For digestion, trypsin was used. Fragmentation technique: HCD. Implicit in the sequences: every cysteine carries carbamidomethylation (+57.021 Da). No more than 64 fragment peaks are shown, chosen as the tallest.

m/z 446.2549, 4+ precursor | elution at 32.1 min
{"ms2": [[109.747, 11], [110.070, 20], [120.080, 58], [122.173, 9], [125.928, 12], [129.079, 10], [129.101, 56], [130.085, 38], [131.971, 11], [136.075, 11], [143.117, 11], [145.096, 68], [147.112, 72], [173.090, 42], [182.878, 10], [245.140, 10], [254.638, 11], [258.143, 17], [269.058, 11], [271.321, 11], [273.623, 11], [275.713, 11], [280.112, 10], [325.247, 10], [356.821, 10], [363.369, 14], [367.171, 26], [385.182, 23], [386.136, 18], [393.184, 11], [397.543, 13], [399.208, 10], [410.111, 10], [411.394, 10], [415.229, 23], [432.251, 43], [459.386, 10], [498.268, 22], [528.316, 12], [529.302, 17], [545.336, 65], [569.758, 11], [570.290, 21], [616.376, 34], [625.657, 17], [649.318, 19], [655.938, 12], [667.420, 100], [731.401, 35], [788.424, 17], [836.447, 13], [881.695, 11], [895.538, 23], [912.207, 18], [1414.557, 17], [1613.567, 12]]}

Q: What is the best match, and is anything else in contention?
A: (ac)-RGEIVRQIGDALREK [0.99]

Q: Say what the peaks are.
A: y1-H2O at 129.101, y1-NH3 at 130.085, y1 at 147.112, y2-H2O at 258.143, b3-H2O at 367.171, b3 at 385.182, y3-NH3 at 415.229, y3 at 432.251, b4 at 498.268, y4-NH3 at 528.316, y4 at 545.336, y5 at 616.376, y6 at 731.401, y7 at 788.424

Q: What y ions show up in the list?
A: y1, y3, y4, y5, y6 and y7.

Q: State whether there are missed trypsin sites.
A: Missed cleavages: 3; C-terminal to R1, R6 and R13.